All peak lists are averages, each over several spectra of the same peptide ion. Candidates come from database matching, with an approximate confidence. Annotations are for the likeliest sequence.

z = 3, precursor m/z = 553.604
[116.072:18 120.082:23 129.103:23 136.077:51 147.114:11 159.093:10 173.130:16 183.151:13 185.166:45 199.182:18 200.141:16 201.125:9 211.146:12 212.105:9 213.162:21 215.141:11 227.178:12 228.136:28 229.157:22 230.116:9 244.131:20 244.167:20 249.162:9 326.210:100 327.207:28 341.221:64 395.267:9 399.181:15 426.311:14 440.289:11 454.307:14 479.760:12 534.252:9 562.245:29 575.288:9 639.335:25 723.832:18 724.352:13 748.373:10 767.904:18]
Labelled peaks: y(1)-H2O = 129.10 | immonium Y = 136.08 | y(1) = 147.11 | immonium W = 159.09 | a(2) = 185.17 | b(2) = 213.16 | y(2)-NH3 = 244.13 | internal NVL = 327.21 | y(12)²⁺ = 723.83
Peptide candidates:
* VLYAMNVLGNDWNK, carrying a sodium ion in place of a proton (+21.982 Da) at an undetermined site - 60%

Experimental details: Taxon: Escherichia coli. Peptide fragmentation: HCD.